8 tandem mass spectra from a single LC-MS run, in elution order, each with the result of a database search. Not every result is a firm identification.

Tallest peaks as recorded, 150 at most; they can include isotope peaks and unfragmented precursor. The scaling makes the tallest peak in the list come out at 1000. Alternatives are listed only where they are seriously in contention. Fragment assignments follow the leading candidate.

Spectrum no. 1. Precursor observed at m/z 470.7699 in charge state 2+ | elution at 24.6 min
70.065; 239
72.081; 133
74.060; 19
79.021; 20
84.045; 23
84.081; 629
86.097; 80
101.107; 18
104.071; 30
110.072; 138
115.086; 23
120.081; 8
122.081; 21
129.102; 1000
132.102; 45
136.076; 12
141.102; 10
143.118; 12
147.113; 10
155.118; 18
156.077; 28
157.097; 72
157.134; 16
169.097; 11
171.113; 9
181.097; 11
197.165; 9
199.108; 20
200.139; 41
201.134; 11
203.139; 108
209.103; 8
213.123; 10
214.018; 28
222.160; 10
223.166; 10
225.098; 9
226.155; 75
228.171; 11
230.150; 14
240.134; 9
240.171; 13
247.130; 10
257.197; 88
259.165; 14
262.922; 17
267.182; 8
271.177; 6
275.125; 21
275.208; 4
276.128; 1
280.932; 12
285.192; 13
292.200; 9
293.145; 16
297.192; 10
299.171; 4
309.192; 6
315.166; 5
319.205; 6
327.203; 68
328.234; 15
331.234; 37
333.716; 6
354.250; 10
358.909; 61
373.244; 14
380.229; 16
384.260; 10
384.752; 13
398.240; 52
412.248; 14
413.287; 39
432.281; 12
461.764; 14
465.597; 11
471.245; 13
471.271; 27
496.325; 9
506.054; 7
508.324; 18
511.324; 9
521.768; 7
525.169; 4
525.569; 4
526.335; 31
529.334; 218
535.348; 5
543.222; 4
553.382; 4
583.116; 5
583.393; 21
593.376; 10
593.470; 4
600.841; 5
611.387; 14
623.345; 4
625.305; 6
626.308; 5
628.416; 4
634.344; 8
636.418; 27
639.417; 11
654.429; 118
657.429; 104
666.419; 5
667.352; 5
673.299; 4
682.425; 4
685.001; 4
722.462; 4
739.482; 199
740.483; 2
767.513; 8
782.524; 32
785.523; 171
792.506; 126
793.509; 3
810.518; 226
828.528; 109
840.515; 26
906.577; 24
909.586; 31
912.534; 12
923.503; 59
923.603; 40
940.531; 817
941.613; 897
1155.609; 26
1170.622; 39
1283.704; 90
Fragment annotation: -
Candidate peptides: none found
A peptide near this m/z would explain some peaks: GVKKPTKAL/2 at m/z 471.31, with y(1) 132.10, b(2) 157.10, y(2) 203.14, b(3) 285.19, y(3) 331.23, b(4) 413.29, y(4) 432.28, y(5) 529.33, b(6) 611.39, y(6) 657.43, b(7) 739.48, y(7) 785.52, b(8) 810.52

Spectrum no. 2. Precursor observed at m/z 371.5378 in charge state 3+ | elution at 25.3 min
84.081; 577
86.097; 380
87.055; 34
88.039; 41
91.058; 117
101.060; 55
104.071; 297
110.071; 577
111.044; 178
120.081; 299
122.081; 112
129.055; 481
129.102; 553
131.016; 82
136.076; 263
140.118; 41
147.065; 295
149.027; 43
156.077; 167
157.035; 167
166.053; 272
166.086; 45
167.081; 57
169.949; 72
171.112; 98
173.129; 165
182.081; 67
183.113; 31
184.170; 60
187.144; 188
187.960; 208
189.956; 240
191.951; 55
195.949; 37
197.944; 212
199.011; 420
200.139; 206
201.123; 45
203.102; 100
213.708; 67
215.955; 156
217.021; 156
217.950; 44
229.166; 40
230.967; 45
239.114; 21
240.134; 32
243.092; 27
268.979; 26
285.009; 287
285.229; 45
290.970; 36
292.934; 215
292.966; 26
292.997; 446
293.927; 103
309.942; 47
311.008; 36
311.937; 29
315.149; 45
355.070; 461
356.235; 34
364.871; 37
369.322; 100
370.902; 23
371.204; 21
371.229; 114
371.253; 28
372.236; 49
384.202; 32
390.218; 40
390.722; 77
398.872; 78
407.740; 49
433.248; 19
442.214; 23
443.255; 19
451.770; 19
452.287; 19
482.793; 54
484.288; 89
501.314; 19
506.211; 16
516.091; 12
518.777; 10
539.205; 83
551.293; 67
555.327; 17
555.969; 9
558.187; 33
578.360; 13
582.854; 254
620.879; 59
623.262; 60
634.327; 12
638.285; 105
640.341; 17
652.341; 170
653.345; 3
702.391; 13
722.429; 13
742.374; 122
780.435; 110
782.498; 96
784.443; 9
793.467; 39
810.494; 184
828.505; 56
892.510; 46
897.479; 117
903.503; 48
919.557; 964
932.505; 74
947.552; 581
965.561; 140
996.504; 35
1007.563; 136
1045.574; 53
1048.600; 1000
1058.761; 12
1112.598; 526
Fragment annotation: -
Candidate peptides: none found

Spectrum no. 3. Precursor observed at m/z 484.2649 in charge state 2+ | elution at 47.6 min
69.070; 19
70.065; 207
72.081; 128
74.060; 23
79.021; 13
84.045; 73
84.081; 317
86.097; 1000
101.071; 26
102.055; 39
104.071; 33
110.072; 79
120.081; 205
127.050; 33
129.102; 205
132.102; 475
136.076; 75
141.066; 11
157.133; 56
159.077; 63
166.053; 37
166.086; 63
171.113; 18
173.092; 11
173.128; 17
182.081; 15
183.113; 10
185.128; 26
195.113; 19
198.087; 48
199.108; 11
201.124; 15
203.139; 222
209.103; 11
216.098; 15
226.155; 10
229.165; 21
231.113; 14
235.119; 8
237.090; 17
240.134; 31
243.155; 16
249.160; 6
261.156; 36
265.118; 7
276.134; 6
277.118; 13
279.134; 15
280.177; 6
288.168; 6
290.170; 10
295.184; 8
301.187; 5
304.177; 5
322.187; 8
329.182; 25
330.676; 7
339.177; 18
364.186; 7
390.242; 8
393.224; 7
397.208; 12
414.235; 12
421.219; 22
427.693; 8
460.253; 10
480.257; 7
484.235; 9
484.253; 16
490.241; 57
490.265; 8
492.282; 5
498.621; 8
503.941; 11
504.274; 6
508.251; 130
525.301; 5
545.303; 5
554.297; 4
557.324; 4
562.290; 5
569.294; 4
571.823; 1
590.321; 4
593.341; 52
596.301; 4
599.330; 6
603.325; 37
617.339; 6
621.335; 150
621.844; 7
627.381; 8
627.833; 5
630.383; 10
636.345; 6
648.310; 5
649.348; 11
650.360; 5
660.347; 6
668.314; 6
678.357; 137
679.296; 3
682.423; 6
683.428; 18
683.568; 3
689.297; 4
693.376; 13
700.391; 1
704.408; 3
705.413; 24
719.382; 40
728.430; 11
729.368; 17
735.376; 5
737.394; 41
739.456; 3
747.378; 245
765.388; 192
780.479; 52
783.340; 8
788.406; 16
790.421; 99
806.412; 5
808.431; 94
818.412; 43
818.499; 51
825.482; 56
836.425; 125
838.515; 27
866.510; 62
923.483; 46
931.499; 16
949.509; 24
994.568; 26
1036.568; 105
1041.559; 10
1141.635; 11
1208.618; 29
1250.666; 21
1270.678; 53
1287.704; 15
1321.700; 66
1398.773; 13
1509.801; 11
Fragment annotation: {"132.10": "y(1) +L", "203.14": "y(2) +A", "290.17": "y(3) +S", "421.22": "b(3) +RTY", "508.25": "b(4) +S", "621.34": "b(5) +L", "678.36": "b(6) +G", "765.39": "b(7) +S", "836.43": "b(8) +A", "185.13": "y(2)-18", "329.18": "y(4)-18", "490.24": "b(4)-18", "603.33": "b(5)-18", "660.35": "b(6)-18", "330.68": "b(6)-18^2", "747.38": "b(7)-18", "818.41": "b(8)-18", "393.22": "a(3)", "480.26": "a(4)", "593.34": "a(5)", "650.36": "a(6)", "737.39": "a(7)", "808.43": "a(8)", "141.07": "internal SA-18", "159.08": "internal SA", "171.11": "internal LG", "173.13": "internal SL-28", "183.11": "internal SL-18", "198.09": "internal GSA-18", "201.12": "internal SL", "216.10": "internal GSA", "265.12": "internal TY", "364.19": "internal YSL", "74.06": "Imm-T", "86.10": "Imm-L/I", "136.08": "Imm-Y"}
Candidate peptides:
1. RTYSLGSAL: 0.95

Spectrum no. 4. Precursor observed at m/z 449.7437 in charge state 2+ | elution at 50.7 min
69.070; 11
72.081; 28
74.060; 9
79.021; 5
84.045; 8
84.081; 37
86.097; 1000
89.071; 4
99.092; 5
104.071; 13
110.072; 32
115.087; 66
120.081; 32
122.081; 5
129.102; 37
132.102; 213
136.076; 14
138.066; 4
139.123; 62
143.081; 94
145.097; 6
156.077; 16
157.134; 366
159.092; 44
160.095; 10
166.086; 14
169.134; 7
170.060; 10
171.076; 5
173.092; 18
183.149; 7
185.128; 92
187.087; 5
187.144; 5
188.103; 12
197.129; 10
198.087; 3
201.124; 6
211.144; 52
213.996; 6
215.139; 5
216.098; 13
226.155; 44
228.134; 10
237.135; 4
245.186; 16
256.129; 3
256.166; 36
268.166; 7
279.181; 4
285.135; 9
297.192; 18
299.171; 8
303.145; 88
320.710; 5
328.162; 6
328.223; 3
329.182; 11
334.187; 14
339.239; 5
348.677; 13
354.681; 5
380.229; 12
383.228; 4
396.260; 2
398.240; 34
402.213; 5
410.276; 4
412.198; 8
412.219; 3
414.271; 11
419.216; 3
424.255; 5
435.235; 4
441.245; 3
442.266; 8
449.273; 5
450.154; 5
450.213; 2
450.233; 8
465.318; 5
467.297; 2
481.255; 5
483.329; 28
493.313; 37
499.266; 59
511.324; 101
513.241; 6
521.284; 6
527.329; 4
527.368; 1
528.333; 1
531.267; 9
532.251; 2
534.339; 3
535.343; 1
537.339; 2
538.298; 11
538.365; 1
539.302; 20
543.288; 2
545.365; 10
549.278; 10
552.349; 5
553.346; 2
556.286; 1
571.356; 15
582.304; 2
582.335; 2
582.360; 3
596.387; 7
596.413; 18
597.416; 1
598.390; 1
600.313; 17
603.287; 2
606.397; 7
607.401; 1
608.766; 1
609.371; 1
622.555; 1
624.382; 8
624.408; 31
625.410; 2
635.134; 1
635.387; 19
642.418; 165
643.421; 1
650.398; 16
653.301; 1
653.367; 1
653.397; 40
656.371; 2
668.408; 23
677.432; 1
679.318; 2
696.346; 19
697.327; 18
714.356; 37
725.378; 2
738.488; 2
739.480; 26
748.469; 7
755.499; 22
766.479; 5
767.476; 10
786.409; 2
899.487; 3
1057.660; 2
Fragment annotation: {"166.09": "y(1) +F", "303.15": "y(2) +H", "402.21": "y(3) +V", "499.27": "y(4) +P", "600.31": "y(5) +T", "714.36": "y(6) +N", "185.13": "b(2) +AI", "299.17": "b(3) +N", "285.14": "y(2)-18", "481.26": "y(4)-18", "582.30": "y(5)-18", "696.35": "y(6)-18", "697.33": "y(6)-17", "348.68": "y(6)-18^2", "157.13": "a(2)", "169.13": "internal PV-28", "188.10": "internal NT-28", "197.13": "internal PV", "198.09": "internal NT-18", "216.10": "internal NT", "228.13": "internal IN", "237.14": "internal VH", "329.18": "internal INT", "334.19": "internal PVH", "412.22": "internal NTPV", "435.24": "internal TPVH", "72.08": "Imm-V", "74.06": "Imm-T", "86.10": "Imm-L/I", "110.07": "Imm-H", "120.08": "Imm-F"}
Candidate peptides:
1. AINTPVHF: 0.85

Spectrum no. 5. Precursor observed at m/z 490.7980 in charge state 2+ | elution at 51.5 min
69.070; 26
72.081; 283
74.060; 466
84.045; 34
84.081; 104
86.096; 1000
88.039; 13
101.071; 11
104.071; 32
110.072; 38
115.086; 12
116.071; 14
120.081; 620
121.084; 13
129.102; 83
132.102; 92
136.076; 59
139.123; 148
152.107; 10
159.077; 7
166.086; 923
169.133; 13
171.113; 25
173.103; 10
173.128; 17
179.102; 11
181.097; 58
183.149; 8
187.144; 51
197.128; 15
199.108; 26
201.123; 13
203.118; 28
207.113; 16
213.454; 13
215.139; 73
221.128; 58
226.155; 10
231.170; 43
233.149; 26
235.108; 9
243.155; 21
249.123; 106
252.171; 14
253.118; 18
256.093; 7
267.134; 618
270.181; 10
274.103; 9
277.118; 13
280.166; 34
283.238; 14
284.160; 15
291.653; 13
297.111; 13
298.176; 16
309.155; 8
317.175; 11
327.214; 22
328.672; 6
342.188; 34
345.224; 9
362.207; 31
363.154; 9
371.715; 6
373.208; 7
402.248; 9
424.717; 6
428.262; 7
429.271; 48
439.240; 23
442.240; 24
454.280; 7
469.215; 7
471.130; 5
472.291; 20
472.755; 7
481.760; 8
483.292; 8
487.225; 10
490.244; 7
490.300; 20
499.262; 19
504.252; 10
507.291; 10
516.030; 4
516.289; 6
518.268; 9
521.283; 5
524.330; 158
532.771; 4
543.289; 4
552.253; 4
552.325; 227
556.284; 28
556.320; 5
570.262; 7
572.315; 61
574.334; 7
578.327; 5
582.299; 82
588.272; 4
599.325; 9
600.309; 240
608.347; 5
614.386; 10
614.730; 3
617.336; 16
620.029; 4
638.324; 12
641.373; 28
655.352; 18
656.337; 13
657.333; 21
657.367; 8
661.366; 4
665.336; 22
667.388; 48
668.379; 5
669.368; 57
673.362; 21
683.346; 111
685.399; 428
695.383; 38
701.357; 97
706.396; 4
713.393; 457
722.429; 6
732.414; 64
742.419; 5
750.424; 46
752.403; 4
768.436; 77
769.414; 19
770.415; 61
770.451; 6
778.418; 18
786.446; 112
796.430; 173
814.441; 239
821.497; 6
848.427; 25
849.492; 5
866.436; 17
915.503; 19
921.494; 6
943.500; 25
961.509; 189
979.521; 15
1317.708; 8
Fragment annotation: {"132.10": "y(1) +L", "231.17": "y(2) +V", "429.27": "y(4) +PT", "342.19": "b(3) +RAN", "439.24": "b(4) +P", "552.33": "b(5) +I", "750.42": "b(7) +PT", "849.49": "b(8) +V", "732.41": "b(7)-18", "524.33": "a(5)", "722.43": "a(7)", "821.50": "a(8)", "280.17": "internal PTV-18", "298.18": "internal PTV", "72.08": "Imm-V", "74.06": "Imm-T", "86.10": "Imm-L/I"}
Candidate peptides:
1. RANPIPTVL: 0.60

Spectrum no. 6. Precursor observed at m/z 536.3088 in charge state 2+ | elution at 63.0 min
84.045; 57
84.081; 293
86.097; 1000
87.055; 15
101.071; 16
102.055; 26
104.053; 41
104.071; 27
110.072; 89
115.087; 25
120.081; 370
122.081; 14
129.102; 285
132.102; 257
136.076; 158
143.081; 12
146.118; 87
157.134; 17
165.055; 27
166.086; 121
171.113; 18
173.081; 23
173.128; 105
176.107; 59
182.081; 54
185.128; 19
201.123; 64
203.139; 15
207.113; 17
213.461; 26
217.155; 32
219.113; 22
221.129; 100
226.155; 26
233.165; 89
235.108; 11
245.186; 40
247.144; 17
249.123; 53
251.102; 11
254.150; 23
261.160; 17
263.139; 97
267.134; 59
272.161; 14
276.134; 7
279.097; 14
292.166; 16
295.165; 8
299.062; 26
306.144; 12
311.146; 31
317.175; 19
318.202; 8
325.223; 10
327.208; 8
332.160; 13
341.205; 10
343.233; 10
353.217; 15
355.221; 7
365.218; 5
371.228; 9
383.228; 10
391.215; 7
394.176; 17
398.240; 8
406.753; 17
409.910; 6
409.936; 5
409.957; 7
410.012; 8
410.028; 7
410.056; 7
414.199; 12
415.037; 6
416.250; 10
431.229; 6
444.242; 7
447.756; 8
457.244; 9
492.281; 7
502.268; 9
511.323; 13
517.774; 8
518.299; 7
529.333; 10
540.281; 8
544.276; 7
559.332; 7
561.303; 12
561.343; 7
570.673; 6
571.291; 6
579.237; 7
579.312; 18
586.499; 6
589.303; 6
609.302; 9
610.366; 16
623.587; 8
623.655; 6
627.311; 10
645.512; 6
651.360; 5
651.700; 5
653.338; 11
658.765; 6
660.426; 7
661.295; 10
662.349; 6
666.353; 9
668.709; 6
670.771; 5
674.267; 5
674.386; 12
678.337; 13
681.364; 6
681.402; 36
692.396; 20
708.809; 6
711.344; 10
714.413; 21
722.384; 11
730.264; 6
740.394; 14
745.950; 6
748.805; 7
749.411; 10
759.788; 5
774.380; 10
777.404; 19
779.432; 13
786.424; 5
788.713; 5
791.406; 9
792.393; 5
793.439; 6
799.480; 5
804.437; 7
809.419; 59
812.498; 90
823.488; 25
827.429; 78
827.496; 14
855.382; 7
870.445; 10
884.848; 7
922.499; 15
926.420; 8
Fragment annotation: {"132.10": "y(1) +L", "245.19": "y(2) +I", "660.43": "y(6)", "823.49": "y(7) +Y", "249.12": "b(2) +FT", "540.28": "b(4) +YK", "627.31": "b(5) +S", "740.39": "b(6) +I", "827.43": "b(7) +S", "394.18": "b(3)-18", "609.30": "b(5)-18", "722.38": "b(6)-18", "809.42": "b(7)-18", "922.50": "b(8)-18", "221.13": "a(2)", "173.13": "internal SI-28", "201.12": "internal SI", "292.17": "internal YK", "416.25": "internal KSIS", "492.28": "internal YKSI", "84.08": "Imm-K-17", "86.10": "Imm-L/I", "120.08": "Imm-F", "136.08": "Imm-Y"}
Candidate peptides:
1. FTYKSISIL: 0.85

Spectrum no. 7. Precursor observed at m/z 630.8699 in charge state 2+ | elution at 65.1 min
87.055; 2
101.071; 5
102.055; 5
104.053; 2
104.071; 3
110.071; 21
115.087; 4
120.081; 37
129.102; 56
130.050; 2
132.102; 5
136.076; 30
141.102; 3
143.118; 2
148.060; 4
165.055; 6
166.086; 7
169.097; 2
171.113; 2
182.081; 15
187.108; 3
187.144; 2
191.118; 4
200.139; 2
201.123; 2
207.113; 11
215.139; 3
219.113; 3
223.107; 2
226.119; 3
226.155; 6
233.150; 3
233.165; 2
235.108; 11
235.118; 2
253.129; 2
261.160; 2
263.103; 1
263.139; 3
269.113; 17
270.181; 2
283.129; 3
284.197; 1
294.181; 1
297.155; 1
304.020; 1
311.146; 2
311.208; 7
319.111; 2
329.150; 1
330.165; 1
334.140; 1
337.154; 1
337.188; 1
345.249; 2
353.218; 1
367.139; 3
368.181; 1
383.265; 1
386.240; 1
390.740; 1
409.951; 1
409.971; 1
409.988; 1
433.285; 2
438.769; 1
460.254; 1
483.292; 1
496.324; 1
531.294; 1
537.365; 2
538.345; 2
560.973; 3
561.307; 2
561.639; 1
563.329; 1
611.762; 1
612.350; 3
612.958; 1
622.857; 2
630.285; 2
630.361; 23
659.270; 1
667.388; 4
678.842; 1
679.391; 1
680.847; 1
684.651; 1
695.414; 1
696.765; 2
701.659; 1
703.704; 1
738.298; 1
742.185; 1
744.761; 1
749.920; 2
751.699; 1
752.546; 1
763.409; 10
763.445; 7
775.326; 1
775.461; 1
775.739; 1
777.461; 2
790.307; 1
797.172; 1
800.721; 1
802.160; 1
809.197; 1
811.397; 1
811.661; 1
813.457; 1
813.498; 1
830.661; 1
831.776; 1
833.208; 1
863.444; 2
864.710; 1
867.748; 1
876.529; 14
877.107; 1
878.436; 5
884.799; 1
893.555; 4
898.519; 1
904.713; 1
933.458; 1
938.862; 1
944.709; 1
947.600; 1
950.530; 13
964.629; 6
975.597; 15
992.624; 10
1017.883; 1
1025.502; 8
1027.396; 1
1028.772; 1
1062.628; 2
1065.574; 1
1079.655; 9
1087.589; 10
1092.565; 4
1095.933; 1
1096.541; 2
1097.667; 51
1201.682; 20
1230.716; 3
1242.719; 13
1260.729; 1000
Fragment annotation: {"182.08": "y(1) +Y", "269.11": "y(2) +S", "368.18": "y(3) +V", "390.74": "b(7)^2", "893.56": "b(8) +I", "992.62": "b(9) +V", "1079.66": "b(10) +S", "763.45": "b(7)-17", "1062.63": "b(10)-17", "102.06": "a(1)", "964.63": "a(9)", "1260.73": "precursor", "136.08": "Imm-Y"}
Candidate peptides:
1. ERVPLKGIVSY: 0.90

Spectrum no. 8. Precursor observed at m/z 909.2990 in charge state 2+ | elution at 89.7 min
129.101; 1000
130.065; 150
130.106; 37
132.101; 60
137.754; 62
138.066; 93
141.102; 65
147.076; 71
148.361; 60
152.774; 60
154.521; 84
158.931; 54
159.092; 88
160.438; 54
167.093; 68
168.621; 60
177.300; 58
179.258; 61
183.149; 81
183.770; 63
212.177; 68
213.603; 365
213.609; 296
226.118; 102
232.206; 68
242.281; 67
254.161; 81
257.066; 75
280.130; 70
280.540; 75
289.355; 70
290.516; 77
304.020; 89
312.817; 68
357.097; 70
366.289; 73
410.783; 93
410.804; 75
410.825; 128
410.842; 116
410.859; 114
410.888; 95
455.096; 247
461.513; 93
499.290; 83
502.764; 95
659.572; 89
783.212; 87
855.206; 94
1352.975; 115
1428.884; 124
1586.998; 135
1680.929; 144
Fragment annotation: -
Candidate peptides: unassigned

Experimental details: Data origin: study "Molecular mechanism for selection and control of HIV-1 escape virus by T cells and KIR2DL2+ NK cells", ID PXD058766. Species listed for the study: Homo sapiens and Human immunodeficiency virus 1. Recorded for this sample: strain: CD4.221-C*12:02; material: B lymphoblastoid cells; treatment: HIV-1 NL4-3 PolV472A infection; genotype: virus Pol V472A mutant; time: 3 days post infection; extract: HLA class I peptides (W6/32 immunoprecipitation); fraction: even fraction pool. The workflow contained no protease digestion step. Mass spectrometer used: Q Exactive HF.